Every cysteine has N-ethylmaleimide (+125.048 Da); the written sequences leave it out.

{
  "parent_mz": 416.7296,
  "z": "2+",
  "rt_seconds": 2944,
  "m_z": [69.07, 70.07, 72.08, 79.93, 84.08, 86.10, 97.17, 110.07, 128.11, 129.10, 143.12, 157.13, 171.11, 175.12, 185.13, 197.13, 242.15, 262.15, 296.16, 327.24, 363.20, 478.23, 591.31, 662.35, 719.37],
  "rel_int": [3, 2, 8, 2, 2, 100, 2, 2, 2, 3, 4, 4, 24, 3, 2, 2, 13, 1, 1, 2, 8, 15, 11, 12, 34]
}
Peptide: IGALDTSR (prob. 0.99)
PTMs: none
Elemental formula: C34H61N11O13
Calculated monoisotopic mass: 831.4450 Da
Mass error: -0.5 ppm
Matched intensity: 88%
Order taken from the database: none
Annotated peaks: {"86.10": "immonium L/I", "143.12": "a2", "157.13": "AL-CO internal", "171.11": "b2", "175.12": "y1", "185.13": "AL internal", "242.15": "b3", "262.15": "y2", "296.16": "y5²⁺", "363.20": "y3", "478.23": "y4", "591.31": "y5", "662.35": "y6", "719.37": "y7"}

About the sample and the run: Species sampled: Drosophila melanogaster. Recorded for this sample: strain: S2R+; material: cells; genotype: control knockdown (lacZ dsRNA). Protease: trypsin. Spectra from Q Exactive Plus, fragmentation method HCD.